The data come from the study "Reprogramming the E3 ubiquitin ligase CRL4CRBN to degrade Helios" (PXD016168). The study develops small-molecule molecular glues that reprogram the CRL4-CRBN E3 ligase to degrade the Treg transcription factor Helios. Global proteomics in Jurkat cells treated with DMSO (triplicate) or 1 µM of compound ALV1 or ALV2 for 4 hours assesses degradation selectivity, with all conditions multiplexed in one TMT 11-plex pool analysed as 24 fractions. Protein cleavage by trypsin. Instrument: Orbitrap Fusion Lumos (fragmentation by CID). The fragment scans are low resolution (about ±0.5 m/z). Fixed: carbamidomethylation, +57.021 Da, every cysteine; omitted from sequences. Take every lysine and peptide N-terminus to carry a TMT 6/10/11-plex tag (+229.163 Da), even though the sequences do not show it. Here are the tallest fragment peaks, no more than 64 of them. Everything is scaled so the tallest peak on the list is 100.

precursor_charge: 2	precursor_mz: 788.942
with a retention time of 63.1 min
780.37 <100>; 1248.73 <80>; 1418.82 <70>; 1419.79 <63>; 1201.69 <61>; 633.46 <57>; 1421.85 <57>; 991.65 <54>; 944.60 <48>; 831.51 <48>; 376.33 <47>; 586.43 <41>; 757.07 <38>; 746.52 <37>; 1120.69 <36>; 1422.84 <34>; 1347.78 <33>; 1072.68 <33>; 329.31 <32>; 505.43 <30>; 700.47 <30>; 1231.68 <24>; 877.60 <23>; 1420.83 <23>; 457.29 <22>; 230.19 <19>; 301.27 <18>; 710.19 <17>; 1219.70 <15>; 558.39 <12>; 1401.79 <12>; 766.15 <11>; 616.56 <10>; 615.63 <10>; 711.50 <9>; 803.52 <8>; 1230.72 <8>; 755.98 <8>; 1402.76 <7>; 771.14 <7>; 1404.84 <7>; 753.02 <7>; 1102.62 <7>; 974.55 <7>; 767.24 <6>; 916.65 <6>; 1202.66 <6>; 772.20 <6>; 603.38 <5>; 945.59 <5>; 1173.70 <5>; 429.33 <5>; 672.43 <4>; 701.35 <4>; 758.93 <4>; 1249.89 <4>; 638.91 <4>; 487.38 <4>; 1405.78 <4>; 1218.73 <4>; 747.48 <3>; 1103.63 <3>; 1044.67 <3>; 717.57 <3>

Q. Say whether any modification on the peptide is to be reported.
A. No, nothing to report.

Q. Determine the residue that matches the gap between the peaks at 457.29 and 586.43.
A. The gap comes to 129.14. The residue that fits is glutamate (E), residue mass 129.04.

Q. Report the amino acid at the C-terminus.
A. The residue is lysine (K).

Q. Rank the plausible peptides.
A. VQENMIQEK
ID confidence: high

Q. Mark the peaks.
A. 376.33 = y1 +K | 505.43 = y2 +E | 633.46 = y3 +Q | 746.52 = y4 +I | 877.60 = y5 +M | 991.65 = y6 +N | 1120.69 = y7 +E | 1248.73 = y8 +Q | 329.31 = b1 +V | 457.29 = b2 +Q | 586.43 = b3 +E | 700.47 = b4 +N | 831.51 = b5 +M | 944.60 = b6 +I | 1072.68 = b7 +Q | 1201.69 = b8 +E | 974.55 = y6-NH3 | 1102.62 = y7-H2O | 1230.72 = y8-H2O | 1231.68 = y8-NH3 | 301.27 = a1 | 429.33 = a2 | 558.39 = a3 | 672.43 = a4 | 803.52 = a5 | 916.65 = a6 | 1044.67 = a7 | 1173.70 = a8 | 780.37 = prec-H2O++ | 701.35 = b4 M+1 | 747.48 = y4 M+1 | 945.59 = b6 M+1 | 1202.66 = b8 M+1 | 1249.89 = y8 M+1

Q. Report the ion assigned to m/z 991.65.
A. The peak at m/z 991.65 belongs to y6, i.e. the last 6 residues (NMIQEK), charge 1+.

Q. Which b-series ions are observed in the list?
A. b1, b2, b3, b4, b5, b6, b7 and b8.

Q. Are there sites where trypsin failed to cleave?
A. There are none.

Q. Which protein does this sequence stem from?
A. Centrosome-associated protein CEP250 (CEP250, Q9BV73), residues 2069 to 2077.